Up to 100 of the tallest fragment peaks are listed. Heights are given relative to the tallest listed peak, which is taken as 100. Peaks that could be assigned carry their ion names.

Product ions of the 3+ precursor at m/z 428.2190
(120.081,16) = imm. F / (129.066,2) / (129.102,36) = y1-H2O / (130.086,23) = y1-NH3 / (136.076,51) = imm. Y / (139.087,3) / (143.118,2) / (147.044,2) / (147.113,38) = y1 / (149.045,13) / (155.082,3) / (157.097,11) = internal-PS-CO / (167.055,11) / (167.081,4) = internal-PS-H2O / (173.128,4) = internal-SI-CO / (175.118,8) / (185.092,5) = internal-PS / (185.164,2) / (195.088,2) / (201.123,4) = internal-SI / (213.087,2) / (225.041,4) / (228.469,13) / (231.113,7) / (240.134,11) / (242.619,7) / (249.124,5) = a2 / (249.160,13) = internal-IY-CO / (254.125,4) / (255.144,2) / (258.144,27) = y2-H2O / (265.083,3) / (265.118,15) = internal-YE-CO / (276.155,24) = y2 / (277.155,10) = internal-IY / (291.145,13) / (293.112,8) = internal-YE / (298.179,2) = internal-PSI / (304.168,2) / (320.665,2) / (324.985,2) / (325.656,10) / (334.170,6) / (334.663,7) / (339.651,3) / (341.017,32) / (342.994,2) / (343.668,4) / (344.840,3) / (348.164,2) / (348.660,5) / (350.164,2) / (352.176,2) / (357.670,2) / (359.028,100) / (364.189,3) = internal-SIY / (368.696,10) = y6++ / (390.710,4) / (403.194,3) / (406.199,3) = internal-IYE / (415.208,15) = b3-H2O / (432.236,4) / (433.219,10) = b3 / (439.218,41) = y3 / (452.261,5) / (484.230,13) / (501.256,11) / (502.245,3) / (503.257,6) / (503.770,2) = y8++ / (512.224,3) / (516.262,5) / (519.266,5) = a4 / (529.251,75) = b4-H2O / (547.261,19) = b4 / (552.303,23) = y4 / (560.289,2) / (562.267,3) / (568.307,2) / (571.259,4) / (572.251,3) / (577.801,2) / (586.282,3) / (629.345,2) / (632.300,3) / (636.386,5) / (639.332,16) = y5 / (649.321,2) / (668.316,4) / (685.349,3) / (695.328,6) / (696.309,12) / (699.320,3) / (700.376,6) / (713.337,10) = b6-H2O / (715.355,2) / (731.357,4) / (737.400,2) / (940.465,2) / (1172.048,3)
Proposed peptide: EFRNPSIYEK (0.99)
Modifications: none; Monoisotopic mass: 1281.6354 Da; Bond coverage: 8 of 9; From protein: SAP30-binding protein (SAP30BP, Q9UHR5)

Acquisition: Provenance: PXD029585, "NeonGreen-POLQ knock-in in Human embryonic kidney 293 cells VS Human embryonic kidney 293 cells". Species of origin: Homo sapiens. Digestion: trypsin. These are HCD spectra acquired on Orbitrap Exploris 480.